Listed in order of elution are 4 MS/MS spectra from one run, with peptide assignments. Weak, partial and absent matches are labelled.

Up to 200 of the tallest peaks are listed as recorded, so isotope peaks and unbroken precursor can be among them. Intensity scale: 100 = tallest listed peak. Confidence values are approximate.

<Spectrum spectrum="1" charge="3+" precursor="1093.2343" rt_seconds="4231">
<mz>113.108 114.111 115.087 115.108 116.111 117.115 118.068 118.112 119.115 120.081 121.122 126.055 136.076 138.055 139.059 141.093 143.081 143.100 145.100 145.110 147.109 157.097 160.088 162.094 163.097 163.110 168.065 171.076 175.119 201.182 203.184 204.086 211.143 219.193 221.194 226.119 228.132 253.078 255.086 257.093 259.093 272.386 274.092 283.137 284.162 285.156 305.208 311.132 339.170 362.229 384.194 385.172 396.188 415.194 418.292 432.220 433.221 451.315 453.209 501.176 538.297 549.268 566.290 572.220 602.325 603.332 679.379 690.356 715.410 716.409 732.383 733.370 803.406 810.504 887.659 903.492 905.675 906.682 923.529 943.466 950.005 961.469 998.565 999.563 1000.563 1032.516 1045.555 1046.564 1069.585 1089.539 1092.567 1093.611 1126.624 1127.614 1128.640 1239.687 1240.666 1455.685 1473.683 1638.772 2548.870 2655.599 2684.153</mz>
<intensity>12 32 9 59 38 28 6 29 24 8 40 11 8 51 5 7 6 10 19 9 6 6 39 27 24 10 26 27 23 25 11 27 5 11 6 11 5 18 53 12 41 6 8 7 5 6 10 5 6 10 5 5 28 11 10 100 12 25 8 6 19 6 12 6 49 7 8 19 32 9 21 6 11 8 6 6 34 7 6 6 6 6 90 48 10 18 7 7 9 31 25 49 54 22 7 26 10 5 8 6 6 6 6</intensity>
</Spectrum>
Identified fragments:
mz,ion
175.119,y1 +R
160.088,y3^2+ +GS
432.220,y4 +P[Oxidation]
602.325,y6 +GL
715.410,y7 +L
998.565,y10 +P[Oxidation]GI
1069.585,y11 +A
1126.624,y12 +G
1239.687,y13 +L
1046.564,y22^2+
362.229,b1 +[iTRAQ8plex]-G
732.383,b5
803.406,b6 +A
961.469,b8 +GT
1032.516,b9 +A
1089.539,b10 +G
415.194,y4-NH3
943.466,b8-H2O
143.081,int P[Oxidation]G-CO
171.076,int P[Oxidation]G
226.119,int AGP
284.162,int P[Oxidation]GI
385.172,int P[Oxidation]GTP[Oxidation]
113.108,reporter
114.111,reporter
115.108,reporter
116.111,reporter
117.115,reporter
118.112,reporter
119.115,reporter
121.122,reporter
433.221,y4 13C
603.332,y6 13C
716.409,y7 13C
999.563,y10 13C
1000.563,y10 13C2
First choice: [iTRAQ8plex]-GPSGEAGTAGPP[Oxidation]GTP[Oxidation]GP[Oxidation]QGLLGAP[Oxidation]GILGLP[Oxidation]GSR
How sure: long shot
Alternative assignments: [iTRAQ8plex]-GPSGEAGTAGP[Oxidation]P[Oxidation]GTP[Oxidation]GPQGLLGAP[Oxidation]GILGLP[Oxidation]GSR (long shot)

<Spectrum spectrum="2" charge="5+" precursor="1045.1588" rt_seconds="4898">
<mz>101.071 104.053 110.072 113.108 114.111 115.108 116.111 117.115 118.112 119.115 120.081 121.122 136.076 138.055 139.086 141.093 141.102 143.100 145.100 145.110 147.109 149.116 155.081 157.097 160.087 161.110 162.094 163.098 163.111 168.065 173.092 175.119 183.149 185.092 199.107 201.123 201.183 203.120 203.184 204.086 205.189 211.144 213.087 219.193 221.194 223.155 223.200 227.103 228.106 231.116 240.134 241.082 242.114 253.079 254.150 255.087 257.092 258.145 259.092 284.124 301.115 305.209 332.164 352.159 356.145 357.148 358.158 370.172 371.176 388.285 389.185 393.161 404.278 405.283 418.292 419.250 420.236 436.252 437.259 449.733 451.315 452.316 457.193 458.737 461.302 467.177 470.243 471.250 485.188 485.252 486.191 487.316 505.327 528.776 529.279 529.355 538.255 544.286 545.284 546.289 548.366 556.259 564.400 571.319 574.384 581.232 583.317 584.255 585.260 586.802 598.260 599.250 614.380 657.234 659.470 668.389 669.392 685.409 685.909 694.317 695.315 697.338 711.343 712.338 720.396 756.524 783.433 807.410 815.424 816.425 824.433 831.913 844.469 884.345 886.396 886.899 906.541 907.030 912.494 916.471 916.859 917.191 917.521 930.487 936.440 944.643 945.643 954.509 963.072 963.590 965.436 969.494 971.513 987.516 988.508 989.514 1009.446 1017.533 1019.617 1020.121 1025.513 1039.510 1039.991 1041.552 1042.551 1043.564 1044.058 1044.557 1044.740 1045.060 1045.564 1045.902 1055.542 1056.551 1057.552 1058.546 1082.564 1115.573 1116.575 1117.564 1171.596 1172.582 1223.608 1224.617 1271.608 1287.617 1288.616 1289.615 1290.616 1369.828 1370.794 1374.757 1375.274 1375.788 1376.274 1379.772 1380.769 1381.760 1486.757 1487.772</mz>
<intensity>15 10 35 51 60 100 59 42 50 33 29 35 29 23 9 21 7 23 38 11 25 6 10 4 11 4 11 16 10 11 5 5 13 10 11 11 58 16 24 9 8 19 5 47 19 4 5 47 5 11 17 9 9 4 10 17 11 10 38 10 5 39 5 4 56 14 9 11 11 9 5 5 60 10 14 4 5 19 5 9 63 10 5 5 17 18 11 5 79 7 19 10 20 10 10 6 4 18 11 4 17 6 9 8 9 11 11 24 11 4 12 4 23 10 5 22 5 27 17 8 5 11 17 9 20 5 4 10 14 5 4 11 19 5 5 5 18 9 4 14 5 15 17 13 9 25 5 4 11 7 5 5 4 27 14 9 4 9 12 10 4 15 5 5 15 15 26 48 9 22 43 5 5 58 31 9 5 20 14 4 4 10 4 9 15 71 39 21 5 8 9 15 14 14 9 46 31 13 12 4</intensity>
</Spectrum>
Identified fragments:
mz,ion
451.315,y1 +K[iTRAQ8plex]
614.380,y2 +Y
844.469,y4 +TE
1056.551,y6 +PD
528.776,y6^2+
1379.772,y9 +PLL
906.541,y10^2+ +K[iTRAQ8plex]
963.072,y11^2+ +L
1019.617,y12^2+ +L
916.859,y19^3+
404.278,b1 +[iTRAQ8plex]-V
505.327,b2 +T
668.389,b3 +Y
815.424,b4 +M[Oxidation]
916.471,b5 +T
987.516,b6 +A
1115.573,b7 +Q
1172.582,b8 +G
1287.617,b9 +D
1039.510,y6-NH3
487.316,b2-H2O
969.494,b6-H2O
1223.608,b9-CH4SO
1044.557,precursor^5+
240.134,int GTV-H2O
242.114,int PGS
254.150,int VPG
258.145,int GTV
301.115,int QGD
332.164,int TVM
356.145,int PEE
357.148,int QNN
358.158,int EEV
370.172,int PGSQ
389.185,int GTVM
485.188,int PEEE
584.255,int PEEEV
598.260,int PGSQNN
659.470,int LLK[iTRAQ8plex]
697.338,int PEEEVI
756.524,int LLK[iTRAQ8plex]P
101.071,immonium Q
104.053,immonium M
136.076,immonium Y
305.209,whole tag
113.108,reporter
114.111,reporter
115.108,reporter
116.111,reporter
117.115,reporter
118.112,reporter
119.115,reporter
121.122,reporter
405.283,b1 13C
452.316,y1 13C
486.191,int PEEE 13C
529.279,y6^2+ 13C
585.260,int PEEEV 13C
669.392,b3 13C
816.425,b4 13C
917.191,y19^3+ 13C
917.521,y19^3+ 13C2
1020.121,y12^2+ 13C
1057.552,y6 13C
1058.546,y6 13C2
1116.575,b7 13C
1224.617,b9-CH4SO 13C
1288.616,b9 13C
1289.615,b9 13C2
1290.616,b9 13C3
1380.769,y9 13C
1381.760,y9 13C2
First choice: [iTRAQ8plex]-VTYM[Oxidation]TAQGDPEEEVIGTVMVPGSQNNLLLK[iTRAQ8plex]PLLPDTEYK[iTRAQ8plex] selected as M+3
How sure: likely
Alternative assignments: [iTRAQ8plex]-VTYM[Oxidation]TAQGDPEEEVIGTVMVPGSQN[Deamidated]NLLLK[iTRAQ8plex]PLLPDTEYK[iTRAQ8plex] selected as M+2 (long shot); [iTRAQ8plex]-VTYM[Oxidation]TAQGDPEEEVIGTVMVPGSQNN[Deamidated]LLLK[iTRAQ8plex]PLLPDTEYK[iTRAQ8plex] selected as M+2 (long shot)
Protein: Collagen alpha-1(XIV) chain (COL14A1, Q05707)

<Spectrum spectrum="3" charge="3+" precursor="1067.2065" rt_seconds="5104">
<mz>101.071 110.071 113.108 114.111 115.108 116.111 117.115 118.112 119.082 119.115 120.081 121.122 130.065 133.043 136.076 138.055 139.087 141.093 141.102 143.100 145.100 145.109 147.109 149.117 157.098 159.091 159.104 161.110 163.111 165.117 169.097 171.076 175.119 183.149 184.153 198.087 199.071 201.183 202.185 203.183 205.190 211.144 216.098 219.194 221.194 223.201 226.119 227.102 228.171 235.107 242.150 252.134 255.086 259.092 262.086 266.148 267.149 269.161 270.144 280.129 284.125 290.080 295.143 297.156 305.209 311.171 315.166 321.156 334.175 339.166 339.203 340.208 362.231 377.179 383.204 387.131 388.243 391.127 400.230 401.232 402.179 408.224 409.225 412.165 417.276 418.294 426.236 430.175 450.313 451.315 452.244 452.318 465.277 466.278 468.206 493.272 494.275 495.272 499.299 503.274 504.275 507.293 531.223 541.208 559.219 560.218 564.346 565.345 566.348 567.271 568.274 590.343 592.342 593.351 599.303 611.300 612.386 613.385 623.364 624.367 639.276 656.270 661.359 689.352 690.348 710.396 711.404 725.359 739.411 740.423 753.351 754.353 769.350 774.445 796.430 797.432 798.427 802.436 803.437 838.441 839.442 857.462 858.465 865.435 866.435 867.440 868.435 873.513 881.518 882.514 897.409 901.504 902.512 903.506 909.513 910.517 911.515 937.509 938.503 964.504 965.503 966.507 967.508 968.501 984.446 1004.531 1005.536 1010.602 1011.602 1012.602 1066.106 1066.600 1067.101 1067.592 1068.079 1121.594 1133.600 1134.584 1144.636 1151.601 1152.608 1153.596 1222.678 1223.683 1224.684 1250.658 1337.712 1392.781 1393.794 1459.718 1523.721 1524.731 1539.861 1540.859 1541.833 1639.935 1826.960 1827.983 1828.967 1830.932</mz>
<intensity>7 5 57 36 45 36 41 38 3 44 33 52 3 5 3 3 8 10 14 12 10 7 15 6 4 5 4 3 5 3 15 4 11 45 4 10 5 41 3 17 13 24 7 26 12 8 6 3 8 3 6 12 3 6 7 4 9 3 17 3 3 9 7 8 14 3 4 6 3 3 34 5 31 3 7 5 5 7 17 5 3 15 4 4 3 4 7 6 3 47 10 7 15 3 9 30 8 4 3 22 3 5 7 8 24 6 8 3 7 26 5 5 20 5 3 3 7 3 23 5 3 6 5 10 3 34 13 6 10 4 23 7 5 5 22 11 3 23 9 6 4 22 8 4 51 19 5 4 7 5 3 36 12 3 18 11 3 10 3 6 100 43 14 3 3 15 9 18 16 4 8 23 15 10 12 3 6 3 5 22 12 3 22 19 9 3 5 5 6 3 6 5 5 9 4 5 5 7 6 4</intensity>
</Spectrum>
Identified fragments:
mz,ion
451.315,y1 +K[iTRAQ8plex]
566.348,y2 +D
623.364,y3 +G
710.396,y4 +S
857.462,y5 +F
1004.531,y6 +F
1151.601,y7 +F
1250.658,y8 +V
1337.712,y9 +S
838.441,y12^2+ +PIQ
452.244,b1 +[iTRAQ8plex]-M[Oxidation]
567.271,b2 +D
753.351,b3 +W
866.435,b4 +L
965.503,b5 +V
1133.600,b7 +PA
1523.721,b10 +TC[Carbamidomethyl]E
1134.584,y7-NH3
503.274,b2-CH4SO
689.352,b3-CH4SO
802.436,b4-CH4SO
901.504,b5-CH4SO
1459.718,b10-CH4SO
725.359,a3
937.509,a5
252.134,int PAT-H2O
270.144,int PAT
297.156,int QSV-H2O
315.166,int QSV
334.175,int SVF
339.203,int PIQ
387.131,int C[Carbamidomethyl]EP
391.127,int TC[Carbamidomethyl]E
426.236,int PIQS
430.175,int PATC[Carbamidomethyl]
559.219,int PATC[Carbamidomethyl]E
656.270,int PATC[Carbamidomethyl]EP
101.071,immonium Q
133.043,immonium C(cam)
159.091,immonium W
305.209,whole tag
113.108,reporter
114.111,reporter
115.108,reporter
116.111,reporter
117.115,reporter
118.112,reporter
119.115,reporter
121.122,reporter
340.208,int PIQ 13C
452.318,y1 13C
504.275,b2-CH4SO 13C
560.218,int PATC[Carbamidomethyl]E 13C
568.274,b2 13C
624.367,y3 13C
711.404,y4 13C
754.353,b3 13C
803.437,b4-CH4SO 13C
858.465,y5 13C
867.440,b4 13C
902.512,b5-CH4SO 13C
966.507,b5 13C
967.508,b5 13C2
1005.536,y6 13C
1152.608,y7 13C
1524.731,b10 13C
First choice: [iTRAQ8plex]-M[Oxidation]DWLVPATC[Carbamidomethyl]EPIQSVFFFSGDK[iTRAQ8plex] selected as M+1
How sure: near certain
Molecular formula: C133[13C]14H220N32[15N]2O41S2 | Share of listed intensity explained: 52% | Bond coverage: 16 of 21 | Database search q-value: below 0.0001 | Protein: Vitronectin (VTN, P04004)

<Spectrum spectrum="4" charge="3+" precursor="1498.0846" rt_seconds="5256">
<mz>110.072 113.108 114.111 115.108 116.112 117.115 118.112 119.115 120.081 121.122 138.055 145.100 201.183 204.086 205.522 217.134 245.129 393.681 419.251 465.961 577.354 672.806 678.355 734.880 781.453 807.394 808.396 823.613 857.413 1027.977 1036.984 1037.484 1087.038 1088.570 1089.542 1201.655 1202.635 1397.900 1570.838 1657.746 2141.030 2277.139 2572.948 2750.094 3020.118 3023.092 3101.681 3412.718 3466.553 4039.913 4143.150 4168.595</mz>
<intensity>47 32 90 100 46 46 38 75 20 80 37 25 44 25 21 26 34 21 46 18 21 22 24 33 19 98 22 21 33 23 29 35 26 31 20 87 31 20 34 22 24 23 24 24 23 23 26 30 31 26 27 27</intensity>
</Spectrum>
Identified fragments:
mz,ion
781.453,y4
1570.838,y11
419.251,b1 +[iTRAQ8plex]-N
678.355,b3 +MQ
807.394,b4 +E
1088.570,b7 +PIA
1201.655,b8 +L
857.413,b12^2+
1036.984,b16^2+
4039.913,b33
1027.977,b16-H2O^2+
110.072,immonium H
113.108,reporter
114.111,reporter
115.108,reporter
116.112,reporter
117.115,reporter
118.112,reporter
119.115,reporter
121.122,reporter
808.396,b4 13C
1037.484,b16^2+ 13C
First choice: [iTRAQ8plex]-NMQEPIALHEMDTSNGVLLPFYDPDTSIIYLC[Carbamidomethyl]GK[iTRAQ8plex] selected as M+2
How sure: likely
Alternative assignments: [iTRAQ8plex]-NMQEPIALHEMDTSN[Deamidated]GVLLPFYDPDTSIIYLC[Carbamidomethyl]GK[iTRAQ8plex] selected as M+1 (long shot)
Protein: Coronin-1C (CORO1C, Q9ULV4)

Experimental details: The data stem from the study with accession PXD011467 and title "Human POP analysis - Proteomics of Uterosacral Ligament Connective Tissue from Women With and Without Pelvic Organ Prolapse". Sample origin: Homo sapiens. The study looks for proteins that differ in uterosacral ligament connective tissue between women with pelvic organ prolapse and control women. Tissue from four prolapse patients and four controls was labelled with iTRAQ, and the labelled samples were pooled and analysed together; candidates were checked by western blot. Experimental condition: material: uterosacral ligament connective tissue. Protein digestion was performed with trypsin. MS/MS acquired on Q Exactive.